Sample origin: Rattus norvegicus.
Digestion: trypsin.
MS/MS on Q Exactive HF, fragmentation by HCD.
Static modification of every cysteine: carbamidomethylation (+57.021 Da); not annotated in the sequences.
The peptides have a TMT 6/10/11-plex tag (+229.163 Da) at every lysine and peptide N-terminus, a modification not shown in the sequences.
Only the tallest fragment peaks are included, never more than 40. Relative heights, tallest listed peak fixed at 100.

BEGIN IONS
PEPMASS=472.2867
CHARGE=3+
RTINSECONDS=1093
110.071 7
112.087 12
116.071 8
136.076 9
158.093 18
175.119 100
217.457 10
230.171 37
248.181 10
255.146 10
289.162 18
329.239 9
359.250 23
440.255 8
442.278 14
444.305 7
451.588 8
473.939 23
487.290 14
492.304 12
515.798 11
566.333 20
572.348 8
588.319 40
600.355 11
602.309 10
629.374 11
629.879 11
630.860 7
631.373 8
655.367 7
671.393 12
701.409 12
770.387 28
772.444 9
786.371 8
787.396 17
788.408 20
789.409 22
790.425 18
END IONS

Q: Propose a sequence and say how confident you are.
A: KAEADGIPR, confident

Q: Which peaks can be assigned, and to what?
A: [(112.087, "imm. R-NH3"), (158.093, "y1-NH3"), (175.119, "y1"), (230.171, "whole tag"), (255.146, "y2-NH3"), (442.278, "y4"), (487.290, "b5^2+"), (515.798, "b6^2+"), (572.348, "b7^2+")]

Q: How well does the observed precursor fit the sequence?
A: The error is +2.6 ppm, given a calculated m/z of 472.2855.

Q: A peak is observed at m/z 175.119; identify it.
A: The annotation at m/z 175.119 is y1, which stands for the last residue (R), charge 1+.